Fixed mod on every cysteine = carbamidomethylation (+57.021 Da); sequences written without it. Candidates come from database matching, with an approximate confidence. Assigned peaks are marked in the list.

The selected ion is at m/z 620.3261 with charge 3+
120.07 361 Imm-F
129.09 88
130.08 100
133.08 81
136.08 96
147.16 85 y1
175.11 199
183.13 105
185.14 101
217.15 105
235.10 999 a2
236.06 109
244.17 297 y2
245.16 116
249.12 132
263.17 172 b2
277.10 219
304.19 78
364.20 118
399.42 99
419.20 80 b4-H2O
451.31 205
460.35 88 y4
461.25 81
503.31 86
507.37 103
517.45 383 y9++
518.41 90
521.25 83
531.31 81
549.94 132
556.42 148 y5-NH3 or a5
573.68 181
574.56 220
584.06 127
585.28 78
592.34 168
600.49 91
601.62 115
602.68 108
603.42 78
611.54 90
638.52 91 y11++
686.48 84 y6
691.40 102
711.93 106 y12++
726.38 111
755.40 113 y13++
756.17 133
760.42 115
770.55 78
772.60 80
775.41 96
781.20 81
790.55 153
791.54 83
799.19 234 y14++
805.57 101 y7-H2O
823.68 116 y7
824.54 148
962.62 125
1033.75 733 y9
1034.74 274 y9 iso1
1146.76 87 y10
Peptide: DFSSFEIPLHLISEPK
Probability correct: 0.99
Theoretical neutral mass: 1857.9513 Da
Share of listed intensity explained: 47%
Source protein: Arabinogalactan protein, putative (TGME49_265020, S8EWD4)
Protein positions: 70-85
Organism: Toxoplasma gondii
Precursor neutral mass: 1857.956 Da
Residues whose order the peaks leave open: D1-F2, P8-L9, S13-E14

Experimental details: Sample source (organism): Toxoplasma gondii. The digest was prepared with trypsin. The peptides were measured on Orbitrap Eclipse. Fragment masses are of low resolution, good to about 0.5 m/z.